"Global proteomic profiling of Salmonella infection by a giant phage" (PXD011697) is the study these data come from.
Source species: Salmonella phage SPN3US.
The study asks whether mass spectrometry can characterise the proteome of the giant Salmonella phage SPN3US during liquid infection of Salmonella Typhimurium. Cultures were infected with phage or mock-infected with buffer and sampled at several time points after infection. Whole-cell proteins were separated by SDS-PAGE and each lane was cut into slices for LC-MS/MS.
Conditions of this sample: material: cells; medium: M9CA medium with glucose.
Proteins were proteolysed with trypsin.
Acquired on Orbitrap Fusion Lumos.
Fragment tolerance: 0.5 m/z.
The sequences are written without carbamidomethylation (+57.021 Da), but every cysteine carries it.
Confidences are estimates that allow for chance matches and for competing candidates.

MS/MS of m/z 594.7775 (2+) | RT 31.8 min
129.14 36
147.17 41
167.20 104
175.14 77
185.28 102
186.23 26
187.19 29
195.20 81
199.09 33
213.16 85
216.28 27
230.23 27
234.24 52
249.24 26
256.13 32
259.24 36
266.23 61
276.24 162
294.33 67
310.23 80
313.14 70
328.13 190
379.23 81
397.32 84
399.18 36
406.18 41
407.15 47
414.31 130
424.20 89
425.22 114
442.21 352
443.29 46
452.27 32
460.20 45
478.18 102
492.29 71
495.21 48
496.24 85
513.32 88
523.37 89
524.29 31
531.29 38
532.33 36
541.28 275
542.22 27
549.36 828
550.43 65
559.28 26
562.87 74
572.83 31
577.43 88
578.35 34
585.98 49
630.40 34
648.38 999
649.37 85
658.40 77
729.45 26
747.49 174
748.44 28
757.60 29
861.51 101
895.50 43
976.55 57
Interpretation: [Delta:H(2)C(2)]-EGDNVVGSETR (likely, 80%)
Neutral mass: 1187.540 Da
Peak identities: 175.14: y1+, 185.28: a2+, 195.20: b2-H2O+, 213.16: b2+, 259.24: y2-NH3+, 276.24: y2+, 310.23: b3-H2O+, 328.13: b3+, 414.31: a4+, 424.20: b4-H2O+, 425.22: b4-NH3+, 442.21: b4+, 443.29: b4+ isotope, 492.29: y4+, 513.32: a5+, 523.37: b5-H2O+, 531.29: y5-H2O+, 541.28: b5+, 542.22: b5+ isotope, 549.36: y5+, 550.43: y5+ isotope, 630.40: y6-H2O+, 648.38: y6+, 649.37: y6+ isotope, 729.45: y7-H2O+, 747.49: y7+, 748.44: y7+ isotope, 861.51: y8+, 895.50: b9-H2O+, 976.55: y9+